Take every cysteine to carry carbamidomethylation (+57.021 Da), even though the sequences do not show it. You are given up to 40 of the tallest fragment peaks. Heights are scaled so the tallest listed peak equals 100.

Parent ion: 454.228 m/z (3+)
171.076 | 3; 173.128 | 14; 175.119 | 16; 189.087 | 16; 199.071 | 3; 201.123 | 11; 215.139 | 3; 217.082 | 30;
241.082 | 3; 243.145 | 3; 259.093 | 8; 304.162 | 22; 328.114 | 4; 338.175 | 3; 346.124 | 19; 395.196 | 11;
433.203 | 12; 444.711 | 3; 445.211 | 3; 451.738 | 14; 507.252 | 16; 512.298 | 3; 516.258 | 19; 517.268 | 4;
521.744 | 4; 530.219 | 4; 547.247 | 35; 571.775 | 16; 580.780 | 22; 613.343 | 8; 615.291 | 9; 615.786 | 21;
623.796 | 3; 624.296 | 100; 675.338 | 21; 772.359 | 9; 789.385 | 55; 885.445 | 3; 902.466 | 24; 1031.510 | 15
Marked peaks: 175.119 [y1]; 304.162 [y2]; 433.203 [y3]; 547.247 [y4]; 675.338 [y5]; 338.175 [y5 2+]; 789.385 [y6]; 395.196 [y6 2+]; 902.466 [y7]; 451.738 [y7 2+]; 1031.510 [y8]; 516.258 [y8 2+]; 580.780 [y9 2+]; 624.296 [y10 2+]; 201.123 [b2]; 530.219 [y4-NH3]; 772.359 [y6-NH3]; 885.445 [y7-NH3]; 507.252 [y8-H2O 2+]; 571.775 [y9-H2O 2+]; 615.291 [y10-H2O 2+]; 615.786 [y10-NH3 2+]; 173.128 [a2]; 189.087 [internal SQ(deam)-CO]; 199.071 [internal SQ(deam)-H2O]; 217.082 [internal SQ(deam)]; 241.082 [internal Q(deam)E-H2O]; 243.145 [internal NK]; 259.093 [internal Q(deam)E]; 328.114 [internal SQ(deam)E-H2O]; 346.124 [internal SQ(deam)E]
Best candidate: LSQ(deam)EINKNEER, almost certain

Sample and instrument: Sampled organism(s): Homo sapiens. Virotrap traps protein complexes inside HIV-1 GAG-based virus-like particles released from HEK293T cells, avoiding cell lysis. Particles were purified and analysed by LC-MS/MS for several GAG-bait fusions (A20 with and without TNF, FADD, MYD88, NEMO, RNF41, TANK) against 19 unrelated control experiments. Small-molecule targets were also trapped using a GAG-eDHFR bait with methotrexate-linked simvastatin, tamoxifen or reversine versus DMSO. Conditions of this sample: strain: HEK293T; material: virus-like particles; genotype: GAG-unrelated bait (control). Enzyme used for proteolysis: trypsin. Frag. method: HCD.